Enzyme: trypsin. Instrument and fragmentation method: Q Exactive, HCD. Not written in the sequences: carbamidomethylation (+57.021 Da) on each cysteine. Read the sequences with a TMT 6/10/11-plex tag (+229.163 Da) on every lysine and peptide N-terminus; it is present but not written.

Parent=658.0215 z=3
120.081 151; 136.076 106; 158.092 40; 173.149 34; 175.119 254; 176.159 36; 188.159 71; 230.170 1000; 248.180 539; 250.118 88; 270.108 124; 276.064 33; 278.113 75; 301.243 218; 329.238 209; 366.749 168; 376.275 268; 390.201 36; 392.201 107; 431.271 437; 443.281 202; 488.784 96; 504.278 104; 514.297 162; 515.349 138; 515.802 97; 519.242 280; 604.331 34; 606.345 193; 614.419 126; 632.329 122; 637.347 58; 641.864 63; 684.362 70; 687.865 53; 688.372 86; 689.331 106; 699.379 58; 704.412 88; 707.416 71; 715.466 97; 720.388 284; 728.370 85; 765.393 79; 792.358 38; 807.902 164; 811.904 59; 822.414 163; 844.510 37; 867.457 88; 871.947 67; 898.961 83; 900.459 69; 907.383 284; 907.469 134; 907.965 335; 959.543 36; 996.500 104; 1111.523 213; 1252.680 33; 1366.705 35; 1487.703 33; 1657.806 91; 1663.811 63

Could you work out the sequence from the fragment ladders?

Neutral mass 1971.043 Da (precursor m/z 658.0215, 3+).

y ladder as read from the C-terminus, with water plus a proton (19.018) as the base:
y1 376.275: +357.257 = K(+229.16)
y(n) 1252.680: +876.405 = an unassigned stretch
y(n) 1366.705: +114.025 = N
MH+ - last y ion: 605.34 = an unassigned stretch

b series from the N-terminal end, starting value H+ (1.007):
b1 329.238: +328.231 = V with the terminal +229.16
b2 443.281: +114.043 = N
b3 606.345: +163.064 = Y
b4 720.388: +114.043 = N
b5 867.457: +147.069 = F
b6 996.500: +129.043 = E
b7 1111.523: +115.023 = D

Across the two ladders, b 1111.523 to the complement of y 376.275: 485.26 = an unassigned stretch

These singly charged ions give only part of the sequence: VNYNFED<gap 485.26>K.

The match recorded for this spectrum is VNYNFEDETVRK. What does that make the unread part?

- ETVR: calculated 485.260, observed 485.26
Calculated mass 1971.047 Da; observed 1971.043 Da.

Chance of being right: 99%
Marked peaks: [(230.17, "tag ion"), (431.27, "y5²⁺"), (720.39, "b4"), (376.28, "y1"), (301.24, "a1"), (1111.52, "b7"), (329.24, "b1"), (443.28, "b2"), (606.35, "b3"), (366.75, "y4²⁺"), (822.41, "y11²⁺"), (120.08, "Imm-F"), (515.35, "y2-NH3"), (614.42, "y3-NH3"), (136.08, "Imm-Y"), (996.50, "b6"), (715.47, "y4-NH3"), (488.78, "y6²⁺"), (867.46, "b5"), (765.39, "y10²⁺"), (844.51, "y5-NH3"), (959.54, "y6-NH3"), (1366.71, "y9"), (1252.68, "y8")]